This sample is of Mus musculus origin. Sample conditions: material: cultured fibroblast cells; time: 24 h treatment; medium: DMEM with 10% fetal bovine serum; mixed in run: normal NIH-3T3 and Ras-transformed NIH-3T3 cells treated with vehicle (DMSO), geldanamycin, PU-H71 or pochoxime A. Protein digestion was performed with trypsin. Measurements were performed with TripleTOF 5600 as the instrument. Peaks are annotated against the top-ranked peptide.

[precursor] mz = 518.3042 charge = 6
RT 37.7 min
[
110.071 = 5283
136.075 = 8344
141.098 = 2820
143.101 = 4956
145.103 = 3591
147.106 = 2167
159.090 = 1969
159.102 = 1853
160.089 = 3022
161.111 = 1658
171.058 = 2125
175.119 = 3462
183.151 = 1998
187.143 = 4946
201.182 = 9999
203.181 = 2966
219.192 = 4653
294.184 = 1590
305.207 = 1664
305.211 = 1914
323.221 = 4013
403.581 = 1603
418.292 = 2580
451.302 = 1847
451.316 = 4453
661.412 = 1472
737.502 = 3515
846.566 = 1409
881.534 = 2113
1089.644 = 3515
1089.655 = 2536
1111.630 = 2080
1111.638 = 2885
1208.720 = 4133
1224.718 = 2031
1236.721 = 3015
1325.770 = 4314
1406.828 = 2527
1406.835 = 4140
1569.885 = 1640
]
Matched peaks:
y1 +R	175.12
y6	1111.64
y7 +L	1224.72
y8 +T	1325.77
b1 +[+304.2054]-K[+304.2054]	737.50
b4 +HSQ	1089.66
b5 +F	1236.72
b7 +IG	1406.84
b8 +Y	1569.89
a2	846.57
internal VEK[+304.2054]	661.41
Imm-H	110.07
Imm-Y	136.08
tag ion	305.21
Sequence: [+304.2054]-K[+304.2054]HSQFIGYPITLFVEK[+304.2054]ER, probability 0.99
Molecular formula: C124[13C]21H230N35[15N]3O36 | Calculated mass: 3103.7951 Da | Precursor mass error: -4.3 ppm | Backbone bonds with an ion: 9 of 17 | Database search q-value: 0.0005 | Protein: Heat shock protein HSP 90-alpha (Hsp90aa1, P07901) | Protein positions: 209-226 | Precursor neutral mass: 3103.782 Da | Stretches of unproven order: H2-Q4, I6-G7, P9-I10, F13-E17